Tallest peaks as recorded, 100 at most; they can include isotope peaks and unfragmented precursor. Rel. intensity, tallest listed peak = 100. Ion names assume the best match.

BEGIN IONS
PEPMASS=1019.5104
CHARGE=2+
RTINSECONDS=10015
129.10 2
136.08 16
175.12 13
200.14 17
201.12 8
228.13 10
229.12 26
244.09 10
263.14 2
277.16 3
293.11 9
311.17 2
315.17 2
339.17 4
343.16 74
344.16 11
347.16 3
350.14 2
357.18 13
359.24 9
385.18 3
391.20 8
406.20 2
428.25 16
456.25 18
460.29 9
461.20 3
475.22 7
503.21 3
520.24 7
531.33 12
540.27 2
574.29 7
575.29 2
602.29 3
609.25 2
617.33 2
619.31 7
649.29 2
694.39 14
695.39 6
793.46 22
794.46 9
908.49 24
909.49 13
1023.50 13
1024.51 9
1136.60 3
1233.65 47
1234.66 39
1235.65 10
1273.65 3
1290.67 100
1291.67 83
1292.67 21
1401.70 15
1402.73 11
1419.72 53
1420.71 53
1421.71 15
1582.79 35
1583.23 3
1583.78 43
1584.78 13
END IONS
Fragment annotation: 175.12 y1 +R, 359.24 y3 +AI, 460.29 y4 +T, 531.33 y5 +A, 694.39 y6 +Y, 793.46 y7 +V, 908.49 y8 +D, 1023.50 y9 +D, 1136.60 y10 +L, 1233.65 y11 +P, 617.33 y11^2, 1290.67 y12 +G, 1419.72 y13 +E, 1582.79 y14 +Y, 229.12 b2 +VE, 343.16 b3 +N, 456.25 b4 +L, 619.31 b5 +Y, 1273.65 y12-17, 1401.70 y13-18, 602.29 b5-17, 201.12 a2, 315.17 a3, 428.25 a4, 200.14 internal-NL-28, 228.13 internal-NL, 244.09 internal-EN, 263.14 internal-VY, 277.16 internal-LY, 293.11 internal-YE, 339.17 internal-ENL-18, 350.14 internal-YEG, 357.18 internal-ENL, 391.20 internal-NLY, 406.20 internal-LYE, 540.27 internal-PLDDV, 136.08 imm Y, 344.16 b3 13C, 695.39 y6 13C, 794.46 y7 13C, 909.49 y8 13C, 1024.51 y9 13C, 1234.66 y11 13C, 1235.65 y11 13C2, 1291.67 y12 13C, 1292.67 y12 13C2, 1420.71 y13 13C, 1421.71 y13 13C2, 1583.78 y14 13C, 1584.78 y14 13C2
Leading candidate: VENLYEGPLDDVYATAIR [99%]
Theoretical neutral mass: 2037.0055 Da
Error: +0.4 ppm
Matched intensity: 94%
Cleavages seen: 15 of 17
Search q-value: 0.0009

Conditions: Protease: trypsin. Spectrometer: Q Exactive.